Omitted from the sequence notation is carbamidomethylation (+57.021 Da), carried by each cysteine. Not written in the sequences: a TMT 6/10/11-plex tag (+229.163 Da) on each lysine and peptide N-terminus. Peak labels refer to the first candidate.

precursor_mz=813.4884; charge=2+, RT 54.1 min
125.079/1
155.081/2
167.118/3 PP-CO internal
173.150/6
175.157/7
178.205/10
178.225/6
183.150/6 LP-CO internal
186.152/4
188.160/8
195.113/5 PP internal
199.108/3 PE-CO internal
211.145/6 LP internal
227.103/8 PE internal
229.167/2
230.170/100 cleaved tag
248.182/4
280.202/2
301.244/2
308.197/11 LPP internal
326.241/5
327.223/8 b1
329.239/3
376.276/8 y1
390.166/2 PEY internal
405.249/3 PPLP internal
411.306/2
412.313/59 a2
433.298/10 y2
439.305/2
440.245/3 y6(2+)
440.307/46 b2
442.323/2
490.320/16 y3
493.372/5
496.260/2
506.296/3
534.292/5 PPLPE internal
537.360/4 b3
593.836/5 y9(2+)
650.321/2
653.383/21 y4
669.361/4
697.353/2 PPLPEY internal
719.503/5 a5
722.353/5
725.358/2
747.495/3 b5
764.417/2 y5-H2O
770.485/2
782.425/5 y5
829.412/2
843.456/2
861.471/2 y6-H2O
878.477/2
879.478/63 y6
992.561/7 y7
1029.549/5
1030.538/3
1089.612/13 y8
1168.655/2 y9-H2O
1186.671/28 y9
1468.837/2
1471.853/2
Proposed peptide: PLPPLPEYGGK [confident]
PTMs: only the fixed ones; Elemental formula: C72[13C]8H126N14[15N]2O19; Precursor error: +1.7 ppm; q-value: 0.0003; Species: Mus musculus; Cleavage: one end was not made by the enzyme

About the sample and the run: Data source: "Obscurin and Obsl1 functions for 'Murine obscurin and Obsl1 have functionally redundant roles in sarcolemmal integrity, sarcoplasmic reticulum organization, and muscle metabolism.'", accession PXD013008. The sample was obtained from Mus musculus. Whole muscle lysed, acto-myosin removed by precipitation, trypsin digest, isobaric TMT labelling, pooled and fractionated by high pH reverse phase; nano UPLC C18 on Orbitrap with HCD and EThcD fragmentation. Experimental condition: run type: fraction series; material: soleus muscle. Cleavage enzyme: trypsin. Measured on LTQ Orbitrap Elite (HCD).